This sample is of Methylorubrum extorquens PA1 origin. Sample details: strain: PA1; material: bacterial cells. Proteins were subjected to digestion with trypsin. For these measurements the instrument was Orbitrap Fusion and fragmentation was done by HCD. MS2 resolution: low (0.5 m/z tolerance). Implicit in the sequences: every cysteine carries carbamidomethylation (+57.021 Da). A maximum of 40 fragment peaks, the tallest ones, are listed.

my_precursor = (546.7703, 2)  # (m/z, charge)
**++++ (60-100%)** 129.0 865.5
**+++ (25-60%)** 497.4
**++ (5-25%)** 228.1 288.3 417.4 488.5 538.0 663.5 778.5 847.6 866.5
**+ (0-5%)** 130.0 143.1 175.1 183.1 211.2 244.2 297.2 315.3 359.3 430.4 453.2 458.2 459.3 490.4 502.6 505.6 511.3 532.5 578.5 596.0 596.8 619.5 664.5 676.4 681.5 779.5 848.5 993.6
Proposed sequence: VKSDMDELR
P(correct): 99%
Molecular formula: C44H77N13O17S | Theoretical neutral mass: 1091.5281 Da | Cleavages seen: 8 of 8 | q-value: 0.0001 | Precursor neutral mass: 1091.526 Da | Residues whose order the peaks leave open: none
Ion assignments: 175.1 = y1, 211.2 = b2-NH3, 228.1 = b2, 288.3 = y2, 315.3 = b3, 417.4 = y3, 430.4 = b4, 488.5 = y8-H2O^2+, 497.4 = y8^2+, 532.5 = y4, 538.0 = prec-H2O^2+, 663.5 = y5, 664.5 = y5 isotope, 676.4 = b6, 778.5 = y6, 779.5 = y6 isotope, 847.6 = y7-H2O, 865.5 = y7, 866.5 = y7 isotope